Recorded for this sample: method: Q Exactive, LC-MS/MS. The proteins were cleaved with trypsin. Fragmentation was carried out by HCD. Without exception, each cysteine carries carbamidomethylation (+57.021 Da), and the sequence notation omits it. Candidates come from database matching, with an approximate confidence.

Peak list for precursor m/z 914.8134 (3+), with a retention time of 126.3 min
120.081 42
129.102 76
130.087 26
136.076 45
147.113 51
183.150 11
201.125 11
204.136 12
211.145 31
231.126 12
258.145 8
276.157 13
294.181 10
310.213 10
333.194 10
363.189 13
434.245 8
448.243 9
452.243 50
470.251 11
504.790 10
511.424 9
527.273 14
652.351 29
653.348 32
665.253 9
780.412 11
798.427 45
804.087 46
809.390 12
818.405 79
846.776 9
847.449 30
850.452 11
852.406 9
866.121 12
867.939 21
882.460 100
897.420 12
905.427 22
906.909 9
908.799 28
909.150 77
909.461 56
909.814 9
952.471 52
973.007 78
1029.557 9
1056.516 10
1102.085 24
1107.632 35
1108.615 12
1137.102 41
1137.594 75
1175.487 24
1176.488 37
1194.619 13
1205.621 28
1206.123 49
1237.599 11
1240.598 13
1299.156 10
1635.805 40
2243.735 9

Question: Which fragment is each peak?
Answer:
147.113  y1
276.157  y2
363.189  y3
1635.805  y15
818.405  y15^2+
867.939  y16^2+
973.007  y18^2+
1029.557  y19^2+
1137.102  y22^2+
1205.621  y23^2+
804.087  y23^3+
333.194  b3
470.251  b4
527.273  b5
798.427  b8
448.243  b9^2+
504.790  b10^2+
1107.632  b11
129.102  y1-18
130.087  y1-17
258.145  y2-18
809.390  y15-18^2+
452.243  b4-18
780.412  b8-18
882.460  b17-17^2+
908.799  prec-18^3+
909.150  prec-17^3+
183.150  IP-28 internal
201.125  IS internal
211.145  IP internal
310.213  PIV internal
120.081  immonium F
1137.594  y22^2+ iso1
1206.123  y23^2+ iso1

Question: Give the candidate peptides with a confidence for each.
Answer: FGKHGGTIPIVPTAEFQDRISGASEK
Posterior probability: 99%